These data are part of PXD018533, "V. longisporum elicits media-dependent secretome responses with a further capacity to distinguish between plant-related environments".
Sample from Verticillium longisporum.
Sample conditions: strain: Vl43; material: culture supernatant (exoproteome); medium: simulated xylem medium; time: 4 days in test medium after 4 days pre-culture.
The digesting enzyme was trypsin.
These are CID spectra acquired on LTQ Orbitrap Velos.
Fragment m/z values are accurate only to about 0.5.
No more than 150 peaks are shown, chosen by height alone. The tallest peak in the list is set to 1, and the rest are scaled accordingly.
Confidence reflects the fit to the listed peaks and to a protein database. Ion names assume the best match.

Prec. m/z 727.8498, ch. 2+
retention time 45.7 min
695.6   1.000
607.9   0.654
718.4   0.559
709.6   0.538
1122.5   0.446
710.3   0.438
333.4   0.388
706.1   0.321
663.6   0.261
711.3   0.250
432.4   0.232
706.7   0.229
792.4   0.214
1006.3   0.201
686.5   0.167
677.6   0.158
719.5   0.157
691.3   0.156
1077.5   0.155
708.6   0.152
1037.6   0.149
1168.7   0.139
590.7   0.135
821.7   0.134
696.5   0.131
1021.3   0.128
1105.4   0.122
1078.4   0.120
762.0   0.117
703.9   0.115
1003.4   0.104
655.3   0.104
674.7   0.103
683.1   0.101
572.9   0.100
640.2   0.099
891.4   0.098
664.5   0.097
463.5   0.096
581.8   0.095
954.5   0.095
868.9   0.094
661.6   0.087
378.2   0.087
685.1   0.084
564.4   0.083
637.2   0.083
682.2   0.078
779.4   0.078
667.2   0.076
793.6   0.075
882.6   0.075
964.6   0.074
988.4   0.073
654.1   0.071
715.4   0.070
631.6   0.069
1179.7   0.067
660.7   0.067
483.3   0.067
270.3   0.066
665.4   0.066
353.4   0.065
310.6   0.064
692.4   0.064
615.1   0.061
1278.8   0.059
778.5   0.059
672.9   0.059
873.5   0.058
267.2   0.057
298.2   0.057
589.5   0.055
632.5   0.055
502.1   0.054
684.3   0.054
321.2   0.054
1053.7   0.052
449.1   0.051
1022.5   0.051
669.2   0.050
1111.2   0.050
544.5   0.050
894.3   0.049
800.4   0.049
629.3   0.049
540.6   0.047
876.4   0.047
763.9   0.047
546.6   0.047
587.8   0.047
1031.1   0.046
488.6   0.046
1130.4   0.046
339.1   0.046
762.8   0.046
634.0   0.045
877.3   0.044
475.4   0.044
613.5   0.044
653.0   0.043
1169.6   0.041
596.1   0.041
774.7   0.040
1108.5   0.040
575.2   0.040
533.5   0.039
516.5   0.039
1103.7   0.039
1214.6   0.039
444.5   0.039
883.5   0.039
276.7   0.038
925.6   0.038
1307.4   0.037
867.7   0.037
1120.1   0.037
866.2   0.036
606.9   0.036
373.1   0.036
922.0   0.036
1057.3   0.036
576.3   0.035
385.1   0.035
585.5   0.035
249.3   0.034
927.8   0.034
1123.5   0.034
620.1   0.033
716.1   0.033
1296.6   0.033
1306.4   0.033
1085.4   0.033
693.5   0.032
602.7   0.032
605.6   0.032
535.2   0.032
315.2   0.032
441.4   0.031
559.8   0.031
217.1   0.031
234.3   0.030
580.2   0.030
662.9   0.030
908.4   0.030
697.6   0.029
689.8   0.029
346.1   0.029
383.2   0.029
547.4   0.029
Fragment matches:
m/z 333.4: y2 +WK
m/z 891.4: y7
m/z 1006.3: y8 +D
m/z 1077.5: y9 +A
m/z 1214.6: y10 +H
m/z 607.9: y10^2
m/z 378.2: b3 +(fo)-VIH
m/z 564.4: b5 +AD
m/z 677.6: b6 +L
m/z 792.4: b7 +D
m/z 1122.5: b10 +TND
m/z 988.4: y8-18
m/z 1105.4: b10-17
m/z 718.4: precursor-18^2
m/z 1078.4: y9 13C
m/z 1123.5: b10 13C
Best hit: (fo)-VIHADLDTNDWK
Reliability: 85%
Other contenders: -
Elemental formula: C64H95N17O22
Monoisotopic mass: 1453.6838 Da
Mass error: +0.9 ppm
Matched intensity: 24%
Bond coverage: 7 of 11
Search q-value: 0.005
Measured neutral mass: 1453.685 Da